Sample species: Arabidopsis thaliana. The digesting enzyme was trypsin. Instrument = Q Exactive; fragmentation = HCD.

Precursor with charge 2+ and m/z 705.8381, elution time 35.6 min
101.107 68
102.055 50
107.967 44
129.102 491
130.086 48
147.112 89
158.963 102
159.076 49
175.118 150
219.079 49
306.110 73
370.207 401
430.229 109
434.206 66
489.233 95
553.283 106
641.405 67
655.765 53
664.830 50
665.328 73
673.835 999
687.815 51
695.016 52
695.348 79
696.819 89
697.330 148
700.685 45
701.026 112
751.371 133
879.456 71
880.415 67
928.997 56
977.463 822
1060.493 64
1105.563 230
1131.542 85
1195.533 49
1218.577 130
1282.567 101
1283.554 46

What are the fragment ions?
y1 +R (175.12), y6 (751.37), y7 +E (880.42), y8 +P (977.46), y8^2 (489.23), y10 +AM[Oxidation] (1195.53), y11 +S (1282.57), b4 (434.21), y10-CH4SO (1131.54), y11-CH4SO (1218.58), b4-CH4SO (370.21), a1 (101.11), prec-CH4SO^2 (673.84), prec-NH3^2 (697.33), internal SAM[Oxidation] (306.11), imm. E (102.06)

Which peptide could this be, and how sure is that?
KSAM[Oxidation]PEGYVQER
Assignment confidence: 0.99
Other contenders: none

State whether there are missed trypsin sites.
Missed after K1; count 1.